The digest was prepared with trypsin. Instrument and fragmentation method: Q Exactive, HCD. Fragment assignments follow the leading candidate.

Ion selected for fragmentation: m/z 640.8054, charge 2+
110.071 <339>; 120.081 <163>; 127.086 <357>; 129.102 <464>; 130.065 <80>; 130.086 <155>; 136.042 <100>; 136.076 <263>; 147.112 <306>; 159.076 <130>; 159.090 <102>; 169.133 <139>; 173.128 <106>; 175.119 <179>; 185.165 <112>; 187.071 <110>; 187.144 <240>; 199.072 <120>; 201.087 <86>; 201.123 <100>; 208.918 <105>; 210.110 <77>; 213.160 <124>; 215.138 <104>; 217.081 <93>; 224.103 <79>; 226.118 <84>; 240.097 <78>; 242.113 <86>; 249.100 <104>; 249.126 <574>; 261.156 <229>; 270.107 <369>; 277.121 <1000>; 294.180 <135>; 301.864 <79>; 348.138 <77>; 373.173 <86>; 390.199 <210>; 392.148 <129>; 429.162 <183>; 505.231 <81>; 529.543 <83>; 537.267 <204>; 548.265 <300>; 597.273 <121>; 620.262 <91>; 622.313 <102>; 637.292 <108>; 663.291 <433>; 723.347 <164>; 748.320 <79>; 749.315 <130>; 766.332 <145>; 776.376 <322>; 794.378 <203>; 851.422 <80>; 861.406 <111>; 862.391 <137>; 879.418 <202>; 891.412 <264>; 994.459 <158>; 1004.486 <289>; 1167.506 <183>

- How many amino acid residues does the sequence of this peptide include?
  Peptide length = 11 residues.

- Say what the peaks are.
  147.11 -> y1 +K; 261.16 -> y2 +N; 548.27 -> y5 +GTE; 663.29 -> y6 +D; 776.38 -> y7 +L; 1004.49 -> y9 +ID; 1167.51 -> y10 +M[Dioxidation]; 277.12 -> b2 +IM[Dioxidation]; 505.23 -> b4 +ID; 891.41 -> b8; 129.10 -> y1-H2O; 130.09 -> y1-NH3; 373.17 -> y3-NH3; 249.13 -> a2; 392.15 -> M[Dioxidation]ID internal

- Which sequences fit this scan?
  #1 IM[Dioxidation]IDLDGTENK [90%]

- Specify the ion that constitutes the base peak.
  The signal at m/z 277.121 corresponds to b2, namely the first 2 residues (IM), charge 1+.

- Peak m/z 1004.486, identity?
  The ion observed at m/z 1004.486 is y9. It represents the last 9 residues (IDLDGTENK), charge 1+.

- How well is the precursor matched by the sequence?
  By calculation the m/z is 640.8056, which means an error of -0.3 ppm.